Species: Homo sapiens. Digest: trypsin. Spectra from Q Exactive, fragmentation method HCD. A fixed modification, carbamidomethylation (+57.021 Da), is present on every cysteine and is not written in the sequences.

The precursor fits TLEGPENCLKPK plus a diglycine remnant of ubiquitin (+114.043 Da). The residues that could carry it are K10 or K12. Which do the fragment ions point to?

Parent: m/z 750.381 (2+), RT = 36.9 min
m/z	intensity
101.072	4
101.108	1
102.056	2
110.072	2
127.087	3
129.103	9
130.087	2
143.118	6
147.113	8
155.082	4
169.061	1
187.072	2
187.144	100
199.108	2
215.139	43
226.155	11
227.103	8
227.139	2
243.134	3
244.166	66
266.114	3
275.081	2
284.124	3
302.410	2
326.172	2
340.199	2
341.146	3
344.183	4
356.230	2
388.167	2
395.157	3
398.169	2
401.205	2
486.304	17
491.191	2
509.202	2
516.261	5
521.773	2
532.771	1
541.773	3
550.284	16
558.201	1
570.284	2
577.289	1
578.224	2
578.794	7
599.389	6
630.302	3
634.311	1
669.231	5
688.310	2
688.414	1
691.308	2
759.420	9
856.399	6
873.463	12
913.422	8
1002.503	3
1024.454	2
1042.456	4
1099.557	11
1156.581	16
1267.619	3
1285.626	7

The modification must be on K10, not on K12, to fit y1 at 147.113 and y2 at 244.166. Site: K10. Peptide: TLEGPENCLK[GG]PK.

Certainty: very high
Matched peaks:
| m/z | ion |
|---|---|
| 147.113 | y1 |
| 244.166 | y2 |
| 486.304 | y3 |
| 599.389 | y4 |
| 759.420 | y5 |
| 873.463 | y6 |
| 1002.503 | y7 |
| 1099.557 | y8 |
| 550.284 | y8(2+) |
| 1156.581 | y9 |
| 578.794 | y9(2+) |
| 1285.626 | y10 |
| 215.139 | b2 |
| 344.183 | b3 |
| 401.205 | b4 |
| 129.103 | y1-18 |
| 130.087 | y1-17 |
| 226.155 | y2-18 |
| 227.139 | y2-17 |
| 541.773 | y8-17(2+) |
| 570.284 | y9-17(2+) |
| 1267.619 | y10-18 |
| 634.311 | y10-18(2+) |
| 326.172 | b3-18 |
| 187.144 | a2 |
| 127.087 | GP-28 internal |
| 155.082 | GP internal |
| 169.061 | EG-18 internal |
| 187.072 | EG internal |
| 199.108 | PE-28 internal |
| 227.103 | PE internal |
| 243.134 | LE internal |
| 266.114 | EGP-18 internal |
| 275.081 | NC internal |
| 284.124 | EGP internal |
| 340.199 | K[GG]P internal |
| 341.146 | PEN internal |
| 356.230 | LK[GG] internal |
| 388.167 | NCL internal |
| 398.169 | GPEN internal |
| 516.261 | CLK[GG] internal |
| 630.302 | NCLK[GG] internal |
| 856.399 | PENCLK[GG] internal |
| 101.108 | immonium K |
| 102.056 | immonium E |